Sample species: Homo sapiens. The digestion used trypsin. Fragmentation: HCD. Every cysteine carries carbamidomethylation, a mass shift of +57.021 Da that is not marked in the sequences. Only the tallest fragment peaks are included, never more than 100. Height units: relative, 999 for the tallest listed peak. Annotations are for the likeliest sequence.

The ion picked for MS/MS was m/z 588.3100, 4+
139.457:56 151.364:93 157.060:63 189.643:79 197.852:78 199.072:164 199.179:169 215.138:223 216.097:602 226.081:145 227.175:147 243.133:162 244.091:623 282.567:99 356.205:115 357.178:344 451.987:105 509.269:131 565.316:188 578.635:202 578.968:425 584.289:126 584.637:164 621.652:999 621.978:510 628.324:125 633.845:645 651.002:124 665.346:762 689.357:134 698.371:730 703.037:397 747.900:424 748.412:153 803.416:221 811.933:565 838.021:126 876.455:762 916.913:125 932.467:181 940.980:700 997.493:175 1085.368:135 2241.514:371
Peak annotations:
* 199.179 = int(LL-CO)
* 215.138 = int(EL-CO)
* 216.097 = a(2)
* 226.081 = b(2)-H2O
* 227.175 = int(LL)
* 243.133 = int(EL)
* 244.091 = b(2)
* 357.178 = b(3)
* 565.316 = y(9)++
* 584.637 = y(14)+++
* 633.845 = y(10)++
* 665.346 = y(16)+++
* 689.357 = y(11)-H2O++
* 698.371 = y(11)++
* 703.037 = y(17)+++
* 747.900 = y(12)++
* 803.416 = y(13)-NH3++
* 811.933 = y(13)++
* 876.455 = y(14)++
* 932.467 = y(15)-NH3++
* 940.980 = y(15)++
Ranking:
1) NELLEEQVEHIREEVSQLR: 90%
Modified residues: none | Elemental formula: C99H164N30O36 | Mass error: +7.8 ppm | Share of listed intensity explained: 64% | Bond coverage: 9 of 18 | Protein match: Trafficking kinesin-binding protein 1 (TRAK1, Q9UPV9) | Protein positions: 147-165 | Taxon: Homo sapiens | Stretches of unproven order: N1-E2, I11-R19